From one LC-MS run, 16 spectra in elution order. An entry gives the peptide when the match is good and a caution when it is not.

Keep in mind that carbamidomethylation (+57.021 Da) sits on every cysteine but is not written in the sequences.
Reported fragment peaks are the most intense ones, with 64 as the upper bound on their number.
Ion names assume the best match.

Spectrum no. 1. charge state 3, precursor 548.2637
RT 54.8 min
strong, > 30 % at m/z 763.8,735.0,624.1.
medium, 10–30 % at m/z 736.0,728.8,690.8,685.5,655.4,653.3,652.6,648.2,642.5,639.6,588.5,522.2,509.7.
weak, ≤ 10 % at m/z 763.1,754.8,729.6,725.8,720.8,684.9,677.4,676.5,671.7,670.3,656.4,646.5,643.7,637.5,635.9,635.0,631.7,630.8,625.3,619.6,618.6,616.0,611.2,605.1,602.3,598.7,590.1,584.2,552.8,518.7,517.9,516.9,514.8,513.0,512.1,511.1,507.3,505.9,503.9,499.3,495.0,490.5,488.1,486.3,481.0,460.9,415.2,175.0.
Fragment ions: 175.0 (y2), 655.4 (y13²⁺), 685.5 (b13²⁺), 728.8 (y14²⁺), 735.0 (b14²⁺), 763.8 (b15²⁺)
Best candidate: DAFGTAHRAHSSMVGV [90%]
Chemical formula: C69H107N23O22S | Error: +0.7 ppm | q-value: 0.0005 | Species: Schizosaccharomyces pombe | Measured neutral mass: 1641.769 Da

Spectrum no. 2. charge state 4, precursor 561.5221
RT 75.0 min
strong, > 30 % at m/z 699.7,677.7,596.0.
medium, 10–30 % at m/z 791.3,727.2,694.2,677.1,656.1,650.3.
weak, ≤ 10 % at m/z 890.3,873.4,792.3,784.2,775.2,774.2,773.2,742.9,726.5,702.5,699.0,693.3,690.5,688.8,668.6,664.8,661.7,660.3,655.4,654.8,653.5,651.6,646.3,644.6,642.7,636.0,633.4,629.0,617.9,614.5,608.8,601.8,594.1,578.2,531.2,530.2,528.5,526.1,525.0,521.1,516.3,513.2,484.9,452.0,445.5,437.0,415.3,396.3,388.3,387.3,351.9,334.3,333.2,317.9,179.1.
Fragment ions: 530.2 (y4), 531.2 (y4+i), 596.0 (b11²⁺), 656.1 (b17³⁺), 677.1 (y5), 677.7 (b12²⁺), 699.7 (b18³⁺), 727.2 (b13²⁺), 791.3 (y6), 792.3 (y6+i), 890.3 (y7)
Best candidate: DAVTRRSLGYAYVNFHNME [99%]
Chemical formula: C98H147N29O30S | Error: +0.2 ppm | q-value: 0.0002 | Species: Schizosaccharomyces pombe | Measured neutral mass: 2242.059 Da

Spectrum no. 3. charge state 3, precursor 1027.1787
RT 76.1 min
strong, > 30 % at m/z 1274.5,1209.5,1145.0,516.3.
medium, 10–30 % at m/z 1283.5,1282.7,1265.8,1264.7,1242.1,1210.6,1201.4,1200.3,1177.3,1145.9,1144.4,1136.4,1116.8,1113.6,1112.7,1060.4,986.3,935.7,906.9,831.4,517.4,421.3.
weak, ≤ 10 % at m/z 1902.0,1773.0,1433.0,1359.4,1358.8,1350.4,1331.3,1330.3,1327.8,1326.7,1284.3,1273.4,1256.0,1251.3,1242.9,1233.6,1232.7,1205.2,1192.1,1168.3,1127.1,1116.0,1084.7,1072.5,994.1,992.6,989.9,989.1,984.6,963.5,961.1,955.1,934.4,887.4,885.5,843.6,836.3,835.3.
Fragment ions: 421.3 (b4), 516.3 (y5), 517.4 (y5+i), 831.4 (y8), 835.3 (y16²⁺), 887.4 (y25³⁺), 906.9 (b26³⁺), 934.4 (a9), 935.7 (y18²⁺), 955.1 (y27³⁺), 986.3 (y19²⁺), 1116.0 (y21²⁺ or b21-H2O²⁺), 1145.0 (y22²⁺), 1200.3 (y23-H2O²⁺), 1209.5 (y23²⁺), 1264.7 (y24-H2O²⁺), 1282.7 (b24²⁺), 1283.5 (a12), 1330.3 (y25²⁺), 1358.8 (y26²⁺)
Best candidate: DTFGIEEGLM[+15.9949]TTVHATTATQKTVDGPSKK [90%]
Chemical formula: C131H215N35O48S | Error: -1.2 ppm | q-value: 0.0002 | Measured neutral mass: 3078.514 Da

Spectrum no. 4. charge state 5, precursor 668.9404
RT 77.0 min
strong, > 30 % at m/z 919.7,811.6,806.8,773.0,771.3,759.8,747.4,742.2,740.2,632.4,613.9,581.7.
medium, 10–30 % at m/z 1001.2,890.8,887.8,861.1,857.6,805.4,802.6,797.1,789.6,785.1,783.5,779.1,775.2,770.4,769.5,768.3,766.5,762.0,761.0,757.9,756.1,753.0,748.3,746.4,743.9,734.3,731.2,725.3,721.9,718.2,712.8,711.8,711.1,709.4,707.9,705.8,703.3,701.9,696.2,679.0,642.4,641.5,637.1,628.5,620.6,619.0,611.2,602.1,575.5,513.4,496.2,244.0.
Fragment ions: 244.0 (b3), 496.2 (y4), 513.4 (b10²⁺ or y16³⁺), 611.2 (y5), 620.6 (b12²⁺), 637.1 (y13²⁺), 747.4 (b23³⁺), 769.5 (y16²⁺), 771.3 (b24³⁺), 773.0 (y23³⁺), 890.8 (y18²⁺ or y26³⁺), 919.7 (y19²⁺), 1001.2 (y20²⁺)
Best candidate: DAGLTGRKIIVDTYGGWGAHGGGAFSGKDYSKV [90%]
Chemical formula: C149H226N42O46 | Error: +0.6 ppm | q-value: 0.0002 | Species: Schizosaccharomyces pombe | Measured neutral mass: 3339.666 Da

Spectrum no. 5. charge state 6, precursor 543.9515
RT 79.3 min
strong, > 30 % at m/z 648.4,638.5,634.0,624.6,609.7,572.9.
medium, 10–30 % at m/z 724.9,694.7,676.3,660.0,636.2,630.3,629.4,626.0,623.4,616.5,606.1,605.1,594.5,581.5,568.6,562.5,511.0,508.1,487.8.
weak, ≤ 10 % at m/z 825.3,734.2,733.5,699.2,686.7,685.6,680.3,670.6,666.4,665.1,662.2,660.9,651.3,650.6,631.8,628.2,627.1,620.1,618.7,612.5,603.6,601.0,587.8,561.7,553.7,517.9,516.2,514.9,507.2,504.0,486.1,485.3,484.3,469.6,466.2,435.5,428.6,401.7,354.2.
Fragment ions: 354.2 (b3), 587.8 (b11²⁺), 660.0 (y10²⁺), 825.3 (b8)
Best candidate: DTHLGGEDFDSRLVNHFIQEFKRKNKK [90%]
Chemical formula: C144H224N44O43 | Error: -1.2 ppm | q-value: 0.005 | Species: Schizosaccharomyces pombe | Measured neutral mass: 3257.665 Da

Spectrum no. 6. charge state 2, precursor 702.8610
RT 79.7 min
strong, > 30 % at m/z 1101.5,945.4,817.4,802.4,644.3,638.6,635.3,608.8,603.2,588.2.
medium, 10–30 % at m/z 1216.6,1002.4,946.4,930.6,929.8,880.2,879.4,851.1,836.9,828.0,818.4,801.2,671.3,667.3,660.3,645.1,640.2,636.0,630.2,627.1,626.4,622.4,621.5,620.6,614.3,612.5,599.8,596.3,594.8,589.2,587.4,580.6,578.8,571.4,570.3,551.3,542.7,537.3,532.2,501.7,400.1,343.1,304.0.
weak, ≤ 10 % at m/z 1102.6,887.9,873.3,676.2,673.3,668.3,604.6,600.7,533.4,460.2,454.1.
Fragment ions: 304.0 (y3), 460.2 (y5), 532.2 (b4), 570.3 (y6-H2O), 588.2 (y6), 589.2 (y6+i), 603.2 (b5), 608.8 (b11²⁺), 644.3 (b12²⁺), 802.4 (y8), 817.4 (b7), 818.4 (b7+i), 945.4 (b8), 946.4 (b8+i), 1002.4 (b9), 1101.5 (b10), 1102.6 (b10+i), 1216.6 (b11)
Best candidate: DRM[+15.9949]LATLQGVDAV [99%]
Chemical formula: C58H101N17O21S | Error: -0.3 ppm | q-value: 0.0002 | Species: Schizosaccharomyces pombe | Measured neutral mass: 1403.707 Da

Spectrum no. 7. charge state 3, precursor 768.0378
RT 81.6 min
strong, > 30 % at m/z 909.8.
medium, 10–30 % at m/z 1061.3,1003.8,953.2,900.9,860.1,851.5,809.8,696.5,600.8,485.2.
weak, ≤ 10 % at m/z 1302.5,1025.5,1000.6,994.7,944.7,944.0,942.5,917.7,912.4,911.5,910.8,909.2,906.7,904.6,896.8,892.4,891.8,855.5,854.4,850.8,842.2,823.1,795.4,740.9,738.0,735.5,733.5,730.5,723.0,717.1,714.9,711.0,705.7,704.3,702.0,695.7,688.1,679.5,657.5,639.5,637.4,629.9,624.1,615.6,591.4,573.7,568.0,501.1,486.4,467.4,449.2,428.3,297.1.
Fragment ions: 297.1 (y2), 428.3 (b4), 485.2 (y4), 486.4 (y4+i), 600.8 (b16-H2O³⁺), 657.5 (b6), 696.5 (b12²⁺), 809.8 (b14²⁺), 860.1 (b15²⁺), 900.9 (b16-H2O²⁺ or b16-NH3²⁺), 909.8 (b16²⁺), 911.5 (y8), 912.4 (y8+i), 953.2 (b17²⁺), 1000.6 (b9), 1003.8 (b18²⁺), 1025.5 (y9), 1061.3 (b19²⁺), 1302.5 (y11)
Best candidate: DRGVKTIMVNYNPETVSTDY [99%]
Chemical formula: C99H156N26O35S | Error: -1.4 ppm | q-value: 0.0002 | Species: Schizosaccharomyces pombe | Measured neutral mass: 2301.092 Da

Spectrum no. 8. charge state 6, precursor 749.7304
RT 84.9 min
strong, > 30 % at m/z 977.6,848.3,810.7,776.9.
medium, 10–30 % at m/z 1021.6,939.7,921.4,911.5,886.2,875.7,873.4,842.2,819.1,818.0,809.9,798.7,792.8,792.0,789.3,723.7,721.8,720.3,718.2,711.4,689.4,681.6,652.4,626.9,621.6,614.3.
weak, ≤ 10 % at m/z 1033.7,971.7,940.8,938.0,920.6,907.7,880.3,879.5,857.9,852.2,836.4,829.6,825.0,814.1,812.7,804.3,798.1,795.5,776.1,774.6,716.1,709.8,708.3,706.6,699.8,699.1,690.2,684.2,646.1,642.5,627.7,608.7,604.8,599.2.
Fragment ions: 920.6 (b17²⁺), 1033.7 (b19²⁺)
Best candidate: DKVEKVVVSNKIVGSPCLLTTGQYGWSANMERIM[+15.9949]KAQALR [55%]; or DKVEKVVVSNKIVGSPCLLTTGQYGWSANM[+15.9949]ERIMKAQALR [35%]
Species: Schizosaccharomyces pombe | Measured neutral mass: 4492.339 Da

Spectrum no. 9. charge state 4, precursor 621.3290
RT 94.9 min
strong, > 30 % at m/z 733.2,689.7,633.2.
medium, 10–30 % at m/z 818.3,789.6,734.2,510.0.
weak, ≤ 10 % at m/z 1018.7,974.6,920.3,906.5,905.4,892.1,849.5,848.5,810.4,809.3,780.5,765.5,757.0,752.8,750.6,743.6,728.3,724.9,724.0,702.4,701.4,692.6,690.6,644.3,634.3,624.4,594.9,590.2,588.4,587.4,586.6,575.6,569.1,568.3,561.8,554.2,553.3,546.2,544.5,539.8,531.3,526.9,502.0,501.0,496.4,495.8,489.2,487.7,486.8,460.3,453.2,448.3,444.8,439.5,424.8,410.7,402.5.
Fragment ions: 424.8 (b7²⁺), 510.0 (b9²⁺), 539.8 (y15-H2O³⁺), 633.2 (y11²⁺), 689.7 (y12²⁺), 701.4 (b6), 702.4 (b6+i), 733.2 (y13²⁺), 789.6 (y14²⁺), 818.3 (y15²⁺), 848.5 (b7), 849.5 (b7+i), 905.4 (b8), 906.5 (b8+i)
Best candidate: DVRCLGFGLSLERPTMIKYGVA [99%]
Chemical formula: C110H180N30O31S2 | Error: -0.1 ppm | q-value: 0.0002 | Species: Schizosaccharomyces pombe | Measured neutral mass: 2481.287 Da

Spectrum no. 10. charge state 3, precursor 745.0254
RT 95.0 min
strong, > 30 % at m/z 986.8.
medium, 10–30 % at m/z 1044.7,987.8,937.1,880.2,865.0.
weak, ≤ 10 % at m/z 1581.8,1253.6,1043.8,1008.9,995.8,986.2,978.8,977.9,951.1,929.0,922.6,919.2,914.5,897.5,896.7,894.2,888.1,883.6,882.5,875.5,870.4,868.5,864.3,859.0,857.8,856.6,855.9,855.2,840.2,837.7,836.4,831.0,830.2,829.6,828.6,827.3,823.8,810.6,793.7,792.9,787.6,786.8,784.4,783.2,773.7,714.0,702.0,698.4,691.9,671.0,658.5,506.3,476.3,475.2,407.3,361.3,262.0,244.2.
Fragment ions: 262.0 (y2), 361.3 (y3), 407.3 (b3), 475.2 (y4), 506.3 (b4), 658.5 (y11²⁺), 880.2 (b15²⁺), 937.1 (b16²⁺), 986.8 (b17²⁺), 995.8 (y17²⁺)
Best candidate: DQYVPEVSELEVDRVNVDQ [99%]
Chemical formula: C95H149N25O37 | Error: -0.1 ppm | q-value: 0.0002 | Species: Schizosaccharomyces pombe | Measured neutral mass: 2232.054 Da

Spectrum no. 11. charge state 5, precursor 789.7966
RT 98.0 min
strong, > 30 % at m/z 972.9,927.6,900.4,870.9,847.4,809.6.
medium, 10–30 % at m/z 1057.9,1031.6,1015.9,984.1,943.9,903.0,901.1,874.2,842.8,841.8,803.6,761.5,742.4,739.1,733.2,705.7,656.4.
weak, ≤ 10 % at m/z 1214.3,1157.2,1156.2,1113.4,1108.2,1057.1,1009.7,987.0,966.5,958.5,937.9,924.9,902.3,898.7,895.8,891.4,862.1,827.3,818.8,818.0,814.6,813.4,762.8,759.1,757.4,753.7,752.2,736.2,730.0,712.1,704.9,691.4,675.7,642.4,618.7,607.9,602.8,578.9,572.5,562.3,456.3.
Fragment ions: 456.3 (b4), 562.3 (y4), 642.4 (b6), 656.4 (y17³⁺), 739.1 (y19³⁺), 761.5 (y6), 870.9 (y15²⁺), 900.4 (y23³⁺), 1031.6 (b9), 1057.1 (y18²⁺), 1156.2 (y20²⁺)
Best candidate: DKLVGEFIESECINPTFIIGHPQMMSPLAKYHRS [90%]
Chemical formula: C176H274N46O51S3 | Error: +1.1 ppm | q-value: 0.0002 | Species: Schizosaccharomyces pombe | Measured neutral mass: 3943.947 Da

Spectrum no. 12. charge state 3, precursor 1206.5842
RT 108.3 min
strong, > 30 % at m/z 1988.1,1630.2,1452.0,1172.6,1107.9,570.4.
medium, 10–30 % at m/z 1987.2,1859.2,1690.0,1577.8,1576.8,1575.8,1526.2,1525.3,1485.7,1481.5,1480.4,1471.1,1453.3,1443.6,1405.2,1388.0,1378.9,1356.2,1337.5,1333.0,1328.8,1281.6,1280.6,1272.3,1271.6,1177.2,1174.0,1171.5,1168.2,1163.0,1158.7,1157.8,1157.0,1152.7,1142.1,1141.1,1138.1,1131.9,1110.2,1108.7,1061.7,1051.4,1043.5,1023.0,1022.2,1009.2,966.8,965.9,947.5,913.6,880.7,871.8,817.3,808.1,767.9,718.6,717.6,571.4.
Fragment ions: 570.4 (b5), 717.6 (y7), 880.7 (b17²⁺), 965.9 (b19²⁺), 1022.2 (b20²⁺), 1043.5 (b9), 1107.9 (b22²⁺), 1172.6 (b10), 1280.6 (b25²⁺), 1575.8 (y15), 1576.8 (y15+i)
Best candidate: DRQAVKSEEESASTIGAGILGNTLMLTQGPMANNN [90%]
Chemical formula: C148H249N45O56S2 | Error: -4.2 ppm | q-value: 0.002 | Species: Schizosaccharomyces pombe | Measured neutral mass: 3616.731 Da

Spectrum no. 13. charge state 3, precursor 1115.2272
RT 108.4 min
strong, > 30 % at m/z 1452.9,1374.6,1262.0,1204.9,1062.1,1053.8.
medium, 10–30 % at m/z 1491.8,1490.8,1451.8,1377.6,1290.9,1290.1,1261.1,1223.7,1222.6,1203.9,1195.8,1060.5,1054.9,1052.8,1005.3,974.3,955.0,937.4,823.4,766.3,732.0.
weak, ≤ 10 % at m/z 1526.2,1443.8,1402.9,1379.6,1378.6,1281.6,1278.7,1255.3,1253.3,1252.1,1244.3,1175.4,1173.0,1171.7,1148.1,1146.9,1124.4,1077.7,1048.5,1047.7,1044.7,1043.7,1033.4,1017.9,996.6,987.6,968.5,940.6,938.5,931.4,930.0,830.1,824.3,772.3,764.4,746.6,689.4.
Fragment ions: 689.4 (b13²⁺), 766.3 (y7), 823.4 (y8), 824.3 (y8+i), 931.4 (b9), 937.4 (y9), 938.5 (y9+i), 1005.3 (b19²⁺), 1060.5 (b10-H2O or b30³⁺), 1222.6 (y11), 1261.1 (b23²⁺), 1278.7 (b12), 1290.1 (b24²⁺), 1377.6 (b13), 1378.6 (b13+i), 1451.8 (b28²⁺), 1490.8 (b14), 1491.8 (b14+i)
Best candidate: DCGPKSSAKFAEVITTSKTIVWNGPAGVFEF [90%]
Chemical formula: C152H231N37O46S | Error: +0.1 ppm | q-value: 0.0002 | Species: Schizosaccharomyces pombe | Measured neutral mass: 3342.660 Da

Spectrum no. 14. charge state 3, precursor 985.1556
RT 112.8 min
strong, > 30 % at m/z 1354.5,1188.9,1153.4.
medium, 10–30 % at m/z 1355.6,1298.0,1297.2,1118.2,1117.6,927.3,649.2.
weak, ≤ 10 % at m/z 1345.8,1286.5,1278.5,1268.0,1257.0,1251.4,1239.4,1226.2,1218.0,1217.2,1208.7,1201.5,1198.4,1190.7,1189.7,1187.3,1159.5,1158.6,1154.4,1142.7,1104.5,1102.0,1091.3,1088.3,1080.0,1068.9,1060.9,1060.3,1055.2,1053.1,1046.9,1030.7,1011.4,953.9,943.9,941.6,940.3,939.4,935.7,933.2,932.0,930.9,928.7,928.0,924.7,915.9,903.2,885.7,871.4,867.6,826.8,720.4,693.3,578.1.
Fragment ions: 578.1 (y5), 649.2 (y6), 720.4 (y7), 1011.4 (b19²⁺), 1117.6 (b11 or b21²⁺), 1153.4 (b22²⁺ or y21²⁺), 1188.9 (b23²⁺), 1217.2 (b24²⁺), 1297.2 (b25²⁺), 1354.5 (b26²⁺)
Best candidate: DGTTTATVLTRAIFSETVRNVAAGCNPM [90%]
Chemical formula: C123H205N37O43S2 | Error: +0.6 ppm | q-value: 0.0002 | Species: Schizosaccharomyces pombe | Measured neutral mass: 2952.445 Da

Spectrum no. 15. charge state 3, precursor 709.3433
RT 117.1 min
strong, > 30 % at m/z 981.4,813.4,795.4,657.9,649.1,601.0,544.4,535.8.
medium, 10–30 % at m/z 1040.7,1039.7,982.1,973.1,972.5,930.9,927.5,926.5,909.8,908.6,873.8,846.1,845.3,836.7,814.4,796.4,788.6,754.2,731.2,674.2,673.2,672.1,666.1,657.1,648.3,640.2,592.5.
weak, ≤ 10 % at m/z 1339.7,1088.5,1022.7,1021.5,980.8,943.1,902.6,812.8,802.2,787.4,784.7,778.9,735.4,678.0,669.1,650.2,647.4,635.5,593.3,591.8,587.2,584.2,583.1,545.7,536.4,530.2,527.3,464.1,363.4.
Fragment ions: 544.4 (b10²⁺), 583.1 (b5-H2O), 584.2 (b5-NH3), 591.8 (b11-H2O²⁺), 601.0 (b11²⁺ or b5), 640.2 (b6-H2O), 648.3 (b12-H2O²⁺ or y7-H2O), 657.1 (b12²⁺), 666.1 (y7), 731.2 (b13²⁺), 787.4 (b7), 788.6 (b14²⁺), 795.4 (y8-H2O), 796.4 (y8-H2O+i), 813.4 (y8), 845.3 (b15²⁺), 873.8 (b16²⁺), 926.5 (y9), 930.9 (b18²⁺), 981.4 (b19²⁺), 1339.7 (y13)
Best candidate: DRSNQGESNVLIFDLGGGTF [99%]
Chemical formula: C91H140N26O33 | Error: +0.2 ppm | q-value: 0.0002 | Species: Schizosaccharomyces pombe | Measured neutral mass: 2125.008 Da

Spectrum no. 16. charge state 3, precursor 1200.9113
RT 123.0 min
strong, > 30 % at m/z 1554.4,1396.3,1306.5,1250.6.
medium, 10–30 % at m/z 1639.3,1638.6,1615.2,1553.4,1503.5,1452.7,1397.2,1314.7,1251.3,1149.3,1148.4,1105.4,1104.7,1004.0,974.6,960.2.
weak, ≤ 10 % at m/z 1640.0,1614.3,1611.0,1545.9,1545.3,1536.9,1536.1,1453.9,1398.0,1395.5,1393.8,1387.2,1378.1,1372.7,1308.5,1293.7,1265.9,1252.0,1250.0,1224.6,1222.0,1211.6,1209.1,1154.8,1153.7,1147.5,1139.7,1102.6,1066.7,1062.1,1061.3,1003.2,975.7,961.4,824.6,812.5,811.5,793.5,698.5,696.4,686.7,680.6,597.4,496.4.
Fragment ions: 496.4 (b5), 597.4 (b6), 696.4 (y6), 698.5 (b7), 793.5 (b8-H2O), 811.5 (b8), 812.5 (b8+i), 824.6 (y7), 960.2 (y17²⁺), 974.6 (b9), 975.7 (b9+i), 1004.0 (y18²⁺), 1061.3 (y19²⁺), 1066.7 (y9), 1102.6 (b10), 1104.7 (y20²⁺), 1148.4 (y21²⁺), 1153.7 (y10), 1154.8 (y10+i), 1222.0 (y22²⁺), 1250.6 (y23²⁺), 1306.5 (b12), 1393.8 (b13), 1395.5 (y25²⁺), 1545.3 (b29²⁺), 1553.4 (y28²⁺), 1638.6 (y30²⁺)
Best candidate: DPIGITTLYQGFSSDSPDTAYFASELKALHPVC [99%]
Chemical formula: C162H242N38O53S | Error: -0.3 ppm | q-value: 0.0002 | Species: Schizosaccharomyces pombe | Measured neutral mass: 3599.712 Da

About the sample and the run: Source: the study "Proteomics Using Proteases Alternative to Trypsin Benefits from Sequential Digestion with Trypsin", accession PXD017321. The sample material stems from Schizosaccharomyces pombe OY26. The sample: strain: oy26; material: whole cell lysate; extract: in-gel digest with AspN. For digestion, Asp-N was used. Instrument: LTQ Orbitrap Elite; fragmentation: CID. Expect fragment mass errors of up to 0.5 m/z.